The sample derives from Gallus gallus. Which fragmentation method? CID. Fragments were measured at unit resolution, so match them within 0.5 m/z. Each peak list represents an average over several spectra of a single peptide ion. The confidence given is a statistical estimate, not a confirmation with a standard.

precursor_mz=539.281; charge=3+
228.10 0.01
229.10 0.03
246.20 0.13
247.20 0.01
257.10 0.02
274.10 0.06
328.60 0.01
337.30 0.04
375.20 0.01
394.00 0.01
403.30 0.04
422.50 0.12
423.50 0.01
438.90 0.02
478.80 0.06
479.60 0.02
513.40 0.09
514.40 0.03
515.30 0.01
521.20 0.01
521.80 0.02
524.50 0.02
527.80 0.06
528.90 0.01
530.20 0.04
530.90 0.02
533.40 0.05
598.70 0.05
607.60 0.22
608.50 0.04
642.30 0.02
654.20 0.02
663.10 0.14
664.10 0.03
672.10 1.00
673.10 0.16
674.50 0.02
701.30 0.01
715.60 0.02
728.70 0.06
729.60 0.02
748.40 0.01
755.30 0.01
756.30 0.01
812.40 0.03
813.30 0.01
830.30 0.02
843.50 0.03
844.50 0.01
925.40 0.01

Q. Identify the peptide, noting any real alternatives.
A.
#1 C[Carbamidomethyl]LEEQLGLC[Carbamidomethyl]PLKR	0.99

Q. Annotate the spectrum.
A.
- 672.10: y11^2
- 607.60: y10^2
- 663.10: y11-18^2
- 246.20: a2
- 422.50: y7^2
- 513.40: y4
- 728.70: y12^2
- 274.10: b2
- 478.80: y8^2
- 403.30: b3
- 337.30: y5^2
- 514.40: y4+i
- 843.50: y7
- 812.40: b7-18
- 813.30: b7-18+i
- 844.50: y7+i

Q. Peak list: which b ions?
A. b2 and b3.

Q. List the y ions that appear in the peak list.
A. y4, y5, y7, y8, y10, y11 and y12.

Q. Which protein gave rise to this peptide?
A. Gallinacin-11 (GAL11, Q6IV20), residues 85 to 97.